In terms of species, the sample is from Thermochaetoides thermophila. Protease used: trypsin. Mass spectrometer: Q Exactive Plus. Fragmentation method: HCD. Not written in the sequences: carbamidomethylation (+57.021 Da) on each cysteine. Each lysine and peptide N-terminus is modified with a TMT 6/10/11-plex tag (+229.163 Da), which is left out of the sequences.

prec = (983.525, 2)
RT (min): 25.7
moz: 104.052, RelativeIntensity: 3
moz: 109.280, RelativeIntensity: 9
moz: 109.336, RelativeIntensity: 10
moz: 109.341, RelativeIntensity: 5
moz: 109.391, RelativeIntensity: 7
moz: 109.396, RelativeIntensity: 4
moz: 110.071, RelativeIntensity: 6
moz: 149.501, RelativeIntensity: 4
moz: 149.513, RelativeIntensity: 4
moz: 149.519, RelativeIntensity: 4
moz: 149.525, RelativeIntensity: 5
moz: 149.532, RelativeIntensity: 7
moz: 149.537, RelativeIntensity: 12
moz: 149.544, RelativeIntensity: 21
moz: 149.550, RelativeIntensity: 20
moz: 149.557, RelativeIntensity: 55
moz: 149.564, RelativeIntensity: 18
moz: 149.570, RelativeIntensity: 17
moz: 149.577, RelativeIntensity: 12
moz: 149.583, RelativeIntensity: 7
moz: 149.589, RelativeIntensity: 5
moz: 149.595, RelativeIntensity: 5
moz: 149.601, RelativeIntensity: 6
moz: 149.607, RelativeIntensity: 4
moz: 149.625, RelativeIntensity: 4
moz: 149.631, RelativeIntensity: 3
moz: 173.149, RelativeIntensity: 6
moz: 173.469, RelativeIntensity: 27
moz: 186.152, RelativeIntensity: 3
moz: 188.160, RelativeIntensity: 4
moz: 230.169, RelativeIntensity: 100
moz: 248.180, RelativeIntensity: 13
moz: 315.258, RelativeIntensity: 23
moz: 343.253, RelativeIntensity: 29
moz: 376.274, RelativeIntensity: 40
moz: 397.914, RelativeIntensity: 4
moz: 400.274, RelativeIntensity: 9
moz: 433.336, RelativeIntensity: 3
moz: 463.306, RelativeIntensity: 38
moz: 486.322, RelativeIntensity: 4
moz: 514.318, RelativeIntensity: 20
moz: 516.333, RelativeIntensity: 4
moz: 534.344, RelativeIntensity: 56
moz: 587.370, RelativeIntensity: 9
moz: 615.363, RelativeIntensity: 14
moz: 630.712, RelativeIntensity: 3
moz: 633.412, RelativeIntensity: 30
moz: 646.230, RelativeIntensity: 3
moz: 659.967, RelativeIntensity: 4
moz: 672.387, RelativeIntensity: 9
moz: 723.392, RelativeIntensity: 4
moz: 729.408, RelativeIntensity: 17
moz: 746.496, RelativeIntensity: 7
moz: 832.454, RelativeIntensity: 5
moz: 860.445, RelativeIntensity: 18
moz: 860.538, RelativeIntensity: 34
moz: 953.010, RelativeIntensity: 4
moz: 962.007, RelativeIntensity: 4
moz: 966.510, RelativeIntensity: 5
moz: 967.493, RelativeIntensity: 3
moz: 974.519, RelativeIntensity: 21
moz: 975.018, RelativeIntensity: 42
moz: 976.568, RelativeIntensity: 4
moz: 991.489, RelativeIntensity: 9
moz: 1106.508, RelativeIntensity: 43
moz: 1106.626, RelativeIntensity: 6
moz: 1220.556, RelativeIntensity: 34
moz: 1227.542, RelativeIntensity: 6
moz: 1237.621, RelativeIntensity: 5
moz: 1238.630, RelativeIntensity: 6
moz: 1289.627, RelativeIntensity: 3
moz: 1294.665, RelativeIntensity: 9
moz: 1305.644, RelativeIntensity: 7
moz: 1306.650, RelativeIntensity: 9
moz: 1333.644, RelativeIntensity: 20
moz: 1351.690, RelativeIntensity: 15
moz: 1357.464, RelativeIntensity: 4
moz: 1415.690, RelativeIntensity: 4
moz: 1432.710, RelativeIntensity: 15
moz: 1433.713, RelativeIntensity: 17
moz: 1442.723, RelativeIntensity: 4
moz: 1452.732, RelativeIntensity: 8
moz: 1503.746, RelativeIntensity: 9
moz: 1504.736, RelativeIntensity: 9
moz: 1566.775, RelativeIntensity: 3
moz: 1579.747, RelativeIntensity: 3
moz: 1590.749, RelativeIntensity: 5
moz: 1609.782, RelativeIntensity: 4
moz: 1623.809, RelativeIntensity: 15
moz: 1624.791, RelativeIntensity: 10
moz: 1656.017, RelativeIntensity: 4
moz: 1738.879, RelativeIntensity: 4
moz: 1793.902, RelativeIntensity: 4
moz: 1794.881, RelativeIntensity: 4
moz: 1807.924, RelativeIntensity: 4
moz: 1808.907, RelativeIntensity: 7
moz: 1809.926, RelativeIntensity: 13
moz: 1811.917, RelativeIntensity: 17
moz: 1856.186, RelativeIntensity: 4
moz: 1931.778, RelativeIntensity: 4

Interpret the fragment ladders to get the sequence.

The precursor at m/z 983.525 with charge 2+ has a neutral mass of 1965.035 Da.

Stepping through the y ions from the C-terminus, beginning from water plus a proton (19.018):
y1 376.274: +357.256 = K(+229.16)
y2 463.306: +87.032 = S
y3 534.344: +71.038 = A
y4 633.412: +99.068 = V
y5 746.496: +113.084 = L/I
y6 860.538: +114.042 = N
y? 1294.665: +434.127 = unidentified residues
y? 1351.690: +57.025 = G
y? 1452.732: +101.042 = T
y? 1566.775: +114.043 = N
y? 1623.809: +57.034 = G
Gap from the last y ion to MH+: 342.23 = L/I with the terminal +229.16

Start at 1.007 (a proton) and follow the b series from the N-terminus:
b1 343.253: +342.246 = L/I with the terminal +229.16
b2 400.274: +57.021 = G
b3 514.318: +114.044 = N
b4 615.363: +101.045 = T
b5 672.387: +57.024 = G
b6 729.408: +57.021 = G
b7 860.445: +131.037 = M
b8 991.489: +131.044 = M
b9 1106.508: +115.019 = D
b10 1220.556: +114.048 = N
b11 1333.644: +113.088 = L/I
b12 1432.710: +99.066 = V
b13 1503.746: +71.036 = A
Last b ion to MH+ minus water: 444.29 = perhaps K(+229.16) + S (order unknown)

The matched peptide reads IGNTGGMMDNIVASK and has a calculated mass of 1965.043 Da. Telling L from I takes more than these masses.

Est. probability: 99%
Explained peaks:
376.274  y1
463.306  y2
534.344  y3
633.412  y4
746.496  y5
860.538  y6
1294.665  y10
1351.690  y11
1452.732  y12
1566.775  y13
1623.809  y14
343.253  b1
400.274  b2
514.318  b3
615.363  b4
672.387  b5
729.408  b6
860.445  b7
991.489  b8
1106.508  b9
1220.556  b10
1333.644  b11
1432.710  b12
1503.746  b13
516.333  y3-H2O
1415.690  b12-NH3
315.258  a1
486.322  a3
587.370  a4
832.454  a7
1305.644  a11
974.519  prec-H2O²⁺
975.018  prec-NH3²⁺
104.052  M immonium
230.169  whole tag
1306.650  a11+i
1433.713  b12+i